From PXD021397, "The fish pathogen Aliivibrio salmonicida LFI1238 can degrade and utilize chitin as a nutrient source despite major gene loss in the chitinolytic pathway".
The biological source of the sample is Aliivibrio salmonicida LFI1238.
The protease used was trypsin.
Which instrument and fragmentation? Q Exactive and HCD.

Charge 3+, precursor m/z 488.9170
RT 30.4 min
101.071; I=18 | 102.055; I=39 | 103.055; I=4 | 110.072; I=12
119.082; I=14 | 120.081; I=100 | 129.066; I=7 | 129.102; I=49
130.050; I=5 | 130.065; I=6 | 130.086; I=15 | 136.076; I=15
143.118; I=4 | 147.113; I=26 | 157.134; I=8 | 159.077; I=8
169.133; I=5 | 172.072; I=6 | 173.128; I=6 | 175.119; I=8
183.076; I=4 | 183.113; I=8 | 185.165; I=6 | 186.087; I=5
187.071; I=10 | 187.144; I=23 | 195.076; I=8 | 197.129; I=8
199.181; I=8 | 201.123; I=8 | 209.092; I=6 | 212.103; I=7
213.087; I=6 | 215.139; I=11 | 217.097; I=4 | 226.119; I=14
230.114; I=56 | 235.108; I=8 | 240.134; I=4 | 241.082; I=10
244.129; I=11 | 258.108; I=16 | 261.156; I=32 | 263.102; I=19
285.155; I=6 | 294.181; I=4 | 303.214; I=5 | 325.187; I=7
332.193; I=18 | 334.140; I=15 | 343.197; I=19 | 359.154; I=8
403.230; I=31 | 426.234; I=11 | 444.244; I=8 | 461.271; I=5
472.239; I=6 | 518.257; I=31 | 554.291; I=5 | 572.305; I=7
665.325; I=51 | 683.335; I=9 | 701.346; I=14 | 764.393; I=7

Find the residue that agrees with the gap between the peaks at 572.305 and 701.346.
Gap: 129.041 | Match: glutamate (E) | Residue mass: 129.043

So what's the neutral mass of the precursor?
Applying (m/z − 1.00728) × 3 yields 1463.729 Da.

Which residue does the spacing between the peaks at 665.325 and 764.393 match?
Delta = 99.068; match: valine (V) (residue mass 99.068).

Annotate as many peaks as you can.
101.071: immonium Q, 102.055: immonium E, 120.081: immonium F, 129.102: y1-H2O, 130.086: y1-NH3, 147.113: y1, 159.077: int. DA-CO, 186.087: int. AN, 187.071: int. DA, 187.144: int. LT-CO, 197.129: int. LT-H2O, 212.103: b2-H2O, 213.087: b2-NH3, 215.139: int. LT, 230.114: b2, 235.108: int. FD-CO, 244.129: y2-NH3, 258.108: int. QE, 261.156: y2, 263.102: int. FD, 325.187: b3-H2O, 332.193: y3, 334.140: int. FDA, 343.197: b3, 359.154: int. TQE, 403.230: y4, 426.234: b4-H2O, 444.244: b4, 472.239: int. LTQE, 518.257: y5, 554.291: b5-H2O, 572.305: b5, 665.325: y6, 683.335: b6-H2O, 701.346: b6, 764.393: y7

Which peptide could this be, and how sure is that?
1) TQLTQEVFDAANK, probability 99%

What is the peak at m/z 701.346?
m/z: 701.346 | Ion: b6 | Description: the first 6 residues (TQLTQE), charge 1+